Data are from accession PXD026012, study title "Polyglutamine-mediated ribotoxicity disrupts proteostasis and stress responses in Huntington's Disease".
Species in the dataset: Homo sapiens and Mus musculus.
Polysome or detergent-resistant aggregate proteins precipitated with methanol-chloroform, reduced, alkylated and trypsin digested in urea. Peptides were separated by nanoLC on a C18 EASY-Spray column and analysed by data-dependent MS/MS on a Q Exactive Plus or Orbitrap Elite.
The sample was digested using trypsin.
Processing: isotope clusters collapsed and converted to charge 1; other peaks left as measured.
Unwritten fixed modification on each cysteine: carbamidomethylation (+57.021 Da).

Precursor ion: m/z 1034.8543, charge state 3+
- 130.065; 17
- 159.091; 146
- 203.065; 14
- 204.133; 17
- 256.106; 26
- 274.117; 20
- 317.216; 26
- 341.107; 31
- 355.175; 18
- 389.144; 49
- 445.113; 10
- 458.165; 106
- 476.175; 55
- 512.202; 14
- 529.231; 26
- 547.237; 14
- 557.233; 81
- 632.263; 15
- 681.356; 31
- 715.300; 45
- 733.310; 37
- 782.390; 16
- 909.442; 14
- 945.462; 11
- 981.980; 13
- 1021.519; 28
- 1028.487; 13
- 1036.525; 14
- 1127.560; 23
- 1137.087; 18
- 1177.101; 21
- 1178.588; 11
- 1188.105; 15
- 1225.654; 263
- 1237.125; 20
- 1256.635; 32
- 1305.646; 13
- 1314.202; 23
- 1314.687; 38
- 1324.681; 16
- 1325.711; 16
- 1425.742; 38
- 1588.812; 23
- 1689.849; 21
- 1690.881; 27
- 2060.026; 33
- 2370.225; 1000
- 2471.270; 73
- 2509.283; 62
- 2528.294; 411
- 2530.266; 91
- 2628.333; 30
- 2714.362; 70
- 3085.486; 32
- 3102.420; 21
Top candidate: not identified
Observed mass: 3101.541 Da